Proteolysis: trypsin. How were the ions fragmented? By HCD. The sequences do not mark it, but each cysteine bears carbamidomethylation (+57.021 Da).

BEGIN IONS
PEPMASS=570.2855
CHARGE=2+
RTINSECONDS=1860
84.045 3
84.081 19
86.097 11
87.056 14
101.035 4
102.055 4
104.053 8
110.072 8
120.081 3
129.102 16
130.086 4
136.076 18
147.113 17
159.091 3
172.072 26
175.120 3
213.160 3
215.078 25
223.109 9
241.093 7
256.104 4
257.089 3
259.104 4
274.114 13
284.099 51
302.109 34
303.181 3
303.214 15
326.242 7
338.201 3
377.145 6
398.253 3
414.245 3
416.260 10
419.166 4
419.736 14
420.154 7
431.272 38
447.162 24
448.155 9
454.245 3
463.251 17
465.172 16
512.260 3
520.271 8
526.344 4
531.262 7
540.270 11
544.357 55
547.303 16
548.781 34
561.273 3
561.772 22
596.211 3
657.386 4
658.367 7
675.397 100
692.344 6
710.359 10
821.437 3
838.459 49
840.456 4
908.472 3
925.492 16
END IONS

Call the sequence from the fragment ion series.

The precursor appears at m/z 570.2855 with charge 2+; its neutral mass is 1138.556 Da.

With water plus a proton (19.018) as the starting point, the y ladder from the C-terminus reads:
y1 147.113: +128.095 = K
y2 303.214: +156.101 = R
y3 431.272: +128.058 = Q
y4 544.357: +113.085 = L/I
y5 675.397: +131.040 = M
y6 838.459: +163.062 = Y
y7 925.492: +87.033 = S
Taking the last y ion from MH+ leaves 214.07 = a gap (residues unknown)

b series, N-terminal end first, starting from the mass of a proton (1.007):
b1 101.035: +100.028 = G with the terminal +43.01
b2 215.078: +114.043 = N
b3 302.109: +87.031 = S
b4 465.172: +163.063 = Y
b5 596.211: +131.039 = M

The matched peptide is (carb)-GNSYMIQRK, calculated mass 1138.555 Da. The mass differences alone cannot distinguish L from I.

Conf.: confident, 99%
Ions assigned: 84.045 -> imm Q-NH3; 84.081 -> imm K-NH3; 86.097 -> imm L/I; 87.056 -> imm N; 101.035 -> b1; 104.053 -> imm M; 129.102 -> y1-H2O; 130.086 -> y1-NH3; 136.076 -> imm Y; 147.113 -> y1; 215.078 -> b2; 274.114 -> a3; 284.099 -> b3-H2O; 302.109 -> b3; 303.214 -> y2; 338.201 -> y5^2; 398.253 -> int. IQR; 414.245 -> y3-NH3; 419.736 -> y6^2; 431.272 -> y3; 447.162 -> b4-H2O; 454.245 -> y7-H2O^2; 463.251 -> y7^2; 465.172 -> b4; 520.271 -> y8^2; 526.344 -> y4-H2O; 544.357 -> y4; 561.273 -> prec-H2O^2; 561.772 -> prec-NH3^2; 596.211 -> b5; 658.367 -> y5-NH3; 675.397 -> y5; 821.437 -> y6-NH3; 838.459 -> y6; 908.472 -> y7-NH3; 925.492 -> y7